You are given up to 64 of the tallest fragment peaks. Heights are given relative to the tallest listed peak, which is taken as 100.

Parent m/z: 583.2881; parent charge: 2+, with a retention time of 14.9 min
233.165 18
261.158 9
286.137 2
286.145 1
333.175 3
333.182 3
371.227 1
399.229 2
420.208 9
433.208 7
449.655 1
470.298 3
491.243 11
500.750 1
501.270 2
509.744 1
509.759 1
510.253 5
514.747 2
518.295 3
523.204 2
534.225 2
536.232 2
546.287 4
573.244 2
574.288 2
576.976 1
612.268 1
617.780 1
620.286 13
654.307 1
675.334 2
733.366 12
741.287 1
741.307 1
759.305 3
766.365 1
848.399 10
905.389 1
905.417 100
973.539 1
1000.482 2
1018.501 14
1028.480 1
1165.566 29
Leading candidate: FLGDLEASGEK [secure]
Chemical formula: C51H80N12O19
Calculated mass: 1164.5663 Da
Explained intensity: 85%
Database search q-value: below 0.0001
From protein: N5-carboxyaminoimidazole ribonucleotide mutase (purE, B2ULR5)
Residues: 47-57
Neutral mass: 1164.562 Da
Residues the ladder does not order: G9-K11
Labelled peaks: 233.165 -> a2; 261.158 -> b2; 286.137 -> int LGD; 333.175 -> y3; 420.208 -> y4; 433.208 -> b4; 491.243 -> y5; 500.750 -> y10-H2O++; 509.759 -> y10++; 518.295 -> a5; 546.287 -> b5; 574.288 -> prec-H2O++; 620.286 -> y6; 675.334 -> b6; 733.366 -> y7; 848.399 -> y8; 905.417 -> y9; 1000.482 -> y10-H2O; 1018.501 -> y10; 1165.566 -> prec

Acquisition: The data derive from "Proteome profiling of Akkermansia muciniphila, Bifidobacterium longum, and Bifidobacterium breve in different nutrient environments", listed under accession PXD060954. The origin of the sample is Akkermansia muciniphila ATCC BAA-835. Conditions of this sample: strain: ATCC BAA-835; treatment: monoculture; medium: BHI base medium; material: cell pellet; time: 24 h. Protease used: trypsin. MS instrument: timsTOF Pro.